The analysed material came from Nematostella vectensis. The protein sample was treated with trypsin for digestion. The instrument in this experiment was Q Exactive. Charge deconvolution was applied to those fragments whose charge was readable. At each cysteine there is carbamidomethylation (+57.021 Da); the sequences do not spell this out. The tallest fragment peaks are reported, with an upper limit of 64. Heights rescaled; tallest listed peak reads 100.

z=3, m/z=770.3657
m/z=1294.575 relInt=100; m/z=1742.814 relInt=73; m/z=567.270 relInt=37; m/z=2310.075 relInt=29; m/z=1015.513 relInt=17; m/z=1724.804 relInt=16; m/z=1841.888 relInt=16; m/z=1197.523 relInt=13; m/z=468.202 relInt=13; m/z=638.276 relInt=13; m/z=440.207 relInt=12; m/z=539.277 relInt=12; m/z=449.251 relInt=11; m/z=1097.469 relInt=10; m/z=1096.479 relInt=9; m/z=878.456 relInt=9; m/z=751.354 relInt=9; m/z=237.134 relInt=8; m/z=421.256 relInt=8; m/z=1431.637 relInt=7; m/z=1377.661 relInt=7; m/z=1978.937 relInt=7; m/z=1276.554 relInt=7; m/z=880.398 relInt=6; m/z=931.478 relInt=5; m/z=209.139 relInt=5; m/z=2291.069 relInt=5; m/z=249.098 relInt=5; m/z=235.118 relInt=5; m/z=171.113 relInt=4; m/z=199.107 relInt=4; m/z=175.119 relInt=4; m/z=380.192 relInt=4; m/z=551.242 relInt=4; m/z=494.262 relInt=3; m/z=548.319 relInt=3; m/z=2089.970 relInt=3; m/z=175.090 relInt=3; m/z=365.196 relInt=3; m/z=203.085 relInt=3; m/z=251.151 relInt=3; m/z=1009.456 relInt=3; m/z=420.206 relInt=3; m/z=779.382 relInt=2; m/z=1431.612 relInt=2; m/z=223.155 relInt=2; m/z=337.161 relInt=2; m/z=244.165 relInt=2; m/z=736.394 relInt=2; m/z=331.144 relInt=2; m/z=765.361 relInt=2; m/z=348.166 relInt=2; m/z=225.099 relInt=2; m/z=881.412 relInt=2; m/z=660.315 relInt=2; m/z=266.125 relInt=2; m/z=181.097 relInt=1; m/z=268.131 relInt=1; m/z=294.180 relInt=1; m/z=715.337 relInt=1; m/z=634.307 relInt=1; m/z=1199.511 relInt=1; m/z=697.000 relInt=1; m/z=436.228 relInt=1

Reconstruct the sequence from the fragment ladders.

The precursor appears at m/z 770.3657 with charge 3+; its neutral mass is 2308.075 Da.

Take water plus a proton (19.018) as the start and read the y series from the C-terminus:
y1 175.119: +156.101 = R
y? 420.206: +245.087 = a mass that would fit M + N
y? 551.242: +131.036 = M
y? 638.276: +87.034 = S
y? 751.354: +113.078 = L/I
y? 880.398: +129.044 = E
y? 1009.456: +129.058 = E
y? 1096.479: +87.023 = S
y? 1197.523: +101.044 = T
y? 1294.575: +97.052 = P
y? 1431.637: +137.062 = H
y? 1742.814: +311.177 = a gap of unknown composition
y? 1841.888: +99.074 = V
y? 1978.937: +137.049 = H
How far from the last y ion to MH+? 330.15 = a gap of unknown composition

b-ion series, N-terminus onward, starting at 1.007 (a proton):
b2 203.085: +202.078 = a mass that would fit A + M, or D + S, or T + T
b3 331.144: +128.059 = Q
b4 468.202: +137.058 = H
b5 567.270: +99.068 = V
b7 765.361: +198.091 = a mass that would fit P + T
b8 878.456: +113.095 = L/I
b9 1015.513: +137.057 = H

Combined: <202.078>QHV<198.091>LHPTSEELSM<245.087>R. These steps give only the mass of each gap. L stands for leucine or isoleucine, which have the same mass.

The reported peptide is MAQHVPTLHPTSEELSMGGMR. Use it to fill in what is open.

202.078 = MA (calculated 202.078)
198.091 = PT (calculated 198.100)
245.087 = GGM (calculated 245.083)
Peptide mass: 2308.076 Da (calculated).

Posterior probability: 0.99
What each peak is:
y12 1294.58
y16 1742.81
b5 567.27
b9 1015.51
y16-H2O 1724.80
y17 1841.89
y11 1197.52
b4 468.20
y6 638.28
a4 440.21
a5 539.28
PTLH internal 449.25
y10 1096.48
b8 878.46
y7 751.35
HV internal 237.13
y13 1431.64
y18 1978.94
y12-H2O 1276.55
y8 880.40
HV-CO internal 209.14
HP internal 235.12
PT-CO internal 171.11
PT internal 199.11
y1 175.12
y5 551.24
y19-NH3 2089.97
a2 175.09
QHV internal 365.20
b2 203.09
LH internal 251.15
y9 1009.46
y4 420.21
LH-CO internal 223.16
AQH internal 337.16
b3 331.14
b7 765.36
QH internal 266.13
PT-H2O internal 181.10
b13++ 715.34
AQHV internal 436.23